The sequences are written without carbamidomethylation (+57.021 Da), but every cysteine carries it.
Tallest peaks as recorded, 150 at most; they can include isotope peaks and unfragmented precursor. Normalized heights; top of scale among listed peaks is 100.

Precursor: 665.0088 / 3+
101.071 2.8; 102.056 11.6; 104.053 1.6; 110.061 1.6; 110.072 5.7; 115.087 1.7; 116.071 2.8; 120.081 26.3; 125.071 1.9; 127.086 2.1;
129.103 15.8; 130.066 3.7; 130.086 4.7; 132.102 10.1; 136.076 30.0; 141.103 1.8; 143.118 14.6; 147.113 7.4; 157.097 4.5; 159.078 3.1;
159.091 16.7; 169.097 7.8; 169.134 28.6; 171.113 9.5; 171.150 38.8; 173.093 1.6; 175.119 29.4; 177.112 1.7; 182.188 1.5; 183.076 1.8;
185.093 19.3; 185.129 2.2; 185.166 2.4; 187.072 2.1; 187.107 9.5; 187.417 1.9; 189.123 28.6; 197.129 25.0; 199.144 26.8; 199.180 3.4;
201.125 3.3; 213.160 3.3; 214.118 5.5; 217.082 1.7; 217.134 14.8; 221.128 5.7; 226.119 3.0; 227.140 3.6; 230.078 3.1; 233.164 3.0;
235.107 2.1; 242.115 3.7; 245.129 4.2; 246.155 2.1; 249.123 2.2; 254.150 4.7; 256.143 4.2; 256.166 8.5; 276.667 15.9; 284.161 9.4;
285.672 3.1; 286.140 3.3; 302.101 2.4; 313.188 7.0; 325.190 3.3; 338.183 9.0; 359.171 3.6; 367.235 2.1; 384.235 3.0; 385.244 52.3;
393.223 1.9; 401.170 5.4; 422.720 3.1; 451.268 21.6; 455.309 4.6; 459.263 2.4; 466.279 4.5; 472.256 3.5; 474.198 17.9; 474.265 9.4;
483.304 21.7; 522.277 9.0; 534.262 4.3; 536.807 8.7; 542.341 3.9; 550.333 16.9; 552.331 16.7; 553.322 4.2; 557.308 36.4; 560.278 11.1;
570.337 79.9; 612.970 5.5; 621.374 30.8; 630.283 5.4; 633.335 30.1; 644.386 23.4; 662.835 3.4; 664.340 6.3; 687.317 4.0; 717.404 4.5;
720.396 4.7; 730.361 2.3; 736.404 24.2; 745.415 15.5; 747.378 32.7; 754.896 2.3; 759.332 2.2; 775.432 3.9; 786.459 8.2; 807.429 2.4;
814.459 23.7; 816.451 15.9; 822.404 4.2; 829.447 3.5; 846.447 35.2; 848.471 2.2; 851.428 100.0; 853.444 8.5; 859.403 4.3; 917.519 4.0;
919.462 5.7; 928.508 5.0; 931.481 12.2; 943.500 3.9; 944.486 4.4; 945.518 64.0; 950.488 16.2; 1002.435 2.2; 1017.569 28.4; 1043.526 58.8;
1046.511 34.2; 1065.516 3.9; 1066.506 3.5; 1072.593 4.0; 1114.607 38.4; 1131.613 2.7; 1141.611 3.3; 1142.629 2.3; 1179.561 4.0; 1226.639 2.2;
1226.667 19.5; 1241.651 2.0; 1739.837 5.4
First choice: RLNVSPFNDVDDAVLYR
Reliability: high
PTMs: none; Calculated monoisotopic mass: 1992.0065 Da; Precursor error: -1.0 ppm; From protein: Nascent polypeptide-associated complex subunit beta (Tb11.01.1465, Q383V9); Location: 47-63; Protein's organism: Trypanosoma brucei; Precursor neutral mass: 1992.005 Da
Peak annotations: 175.119 y1 | 338.183 y2 | 451.268 y3 | 550.333 y4 | 621.374 y5 | 736.404 y6 | 851.428 y7 | 950.488 y8 | 1065.516 y9 | 1179.561 y10 | 384.235 b3 | 483.304 b4 | 570.337 b5 | 285.672 b5(2+) | 814.459 b7 | 928.508 b8 | 1043.526 b9 | 127.086 b2-NH3(2+) | 466.279 b4-NH3 | 552.331 b5-H2O | 276.667 b5-H2O(2+) | 325.190 b6-H2O(2+) | 455.309 a4 | 542.341 a5 | 786.459 a7 | 284.161 int(VSP) | 286.140 int(DAV) | 302.101 int(DDA) | 359.171 int(PFN) | 401.170 int(VDDA) | 474.198 int(PFND) | 120.081 imm(F) | 136.076 imm(Y)

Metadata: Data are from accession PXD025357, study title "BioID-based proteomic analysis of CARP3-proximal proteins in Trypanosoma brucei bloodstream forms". The sample material stems from Trypanosoma brucei. The sample: material: cells; time: bloodstream form. The digesting enzyme was trypsin. Note that the instrument was Q Exactive. Where isotope peaks gave a fragment's charge, it was converted to its singly charged m/z.